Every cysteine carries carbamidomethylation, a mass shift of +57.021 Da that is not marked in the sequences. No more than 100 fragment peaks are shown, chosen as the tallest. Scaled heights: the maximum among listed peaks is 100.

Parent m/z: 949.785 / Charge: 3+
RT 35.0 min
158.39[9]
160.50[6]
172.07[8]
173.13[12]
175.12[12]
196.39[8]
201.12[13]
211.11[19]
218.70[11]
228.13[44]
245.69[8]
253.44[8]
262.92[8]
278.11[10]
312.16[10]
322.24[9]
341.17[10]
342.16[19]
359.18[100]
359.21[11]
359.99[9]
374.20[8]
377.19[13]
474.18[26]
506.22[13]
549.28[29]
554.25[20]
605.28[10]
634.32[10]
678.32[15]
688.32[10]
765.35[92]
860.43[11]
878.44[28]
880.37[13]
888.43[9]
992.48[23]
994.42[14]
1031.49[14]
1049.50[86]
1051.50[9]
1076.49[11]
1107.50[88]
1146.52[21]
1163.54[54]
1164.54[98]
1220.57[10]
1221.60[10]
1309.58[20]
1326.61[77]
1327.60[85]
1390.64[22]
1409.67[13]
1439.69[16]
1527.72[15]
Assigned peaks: 172.07: internal NG; 173.13: internal SL-CO; 175.12: y1; 201.12: internal SL; 211.11: b2-NH3; 228.13: b2; 278.11: internal NY; 359.18: y2-H2O; 377.19: y2; 474.18: internal PSSSD; 506.22: b4; 549.28: y4; 554.25: b10++; 634.32: b5; 678.32: y5; 765.35: y6; 860.43: y7-H2O; 878.44: y7; 992.48: b9; 1031.49: y9-H2O; 1049.50: y9; 1107.50: b10; 1146.52: y10-NH3; 1163.54: y10; 1220.57: b11; 1309.58: y11-NH3; 1326.61: y11; 1327.60: y11 iso1; 1390.64: b13-H2O; 1439.69: y12
Interpretation: INYDKPSSSDITSLYNGNISETAW[Oxidation]R
Match confidence: fairly high, 90%
Elemental formula: C123H187N33O45; Monoisotopic mass: 2846.3359 Da; Matched intensity: 74%; Backbone bonds with an ion: 16 of 24; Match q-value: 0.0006; Precursor neutral mass: 2846.333 Da

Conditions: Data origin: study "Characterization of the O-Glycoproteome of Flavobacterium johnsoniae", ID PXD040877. Sample: Flavobacterium johnsoniae UW101. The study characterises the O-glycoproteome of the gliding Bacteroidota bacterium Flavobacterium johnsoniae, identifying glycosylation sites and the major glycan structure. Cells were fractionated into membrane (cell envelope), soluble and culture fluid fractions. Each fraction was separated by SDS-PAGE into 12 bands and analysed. The sample: strain: UW101; extract: SDS-PAGE gel bands, trypsin digest. Proteins were cut into peptides with trypsin. MS used: Orbitrap Fusion Lumos.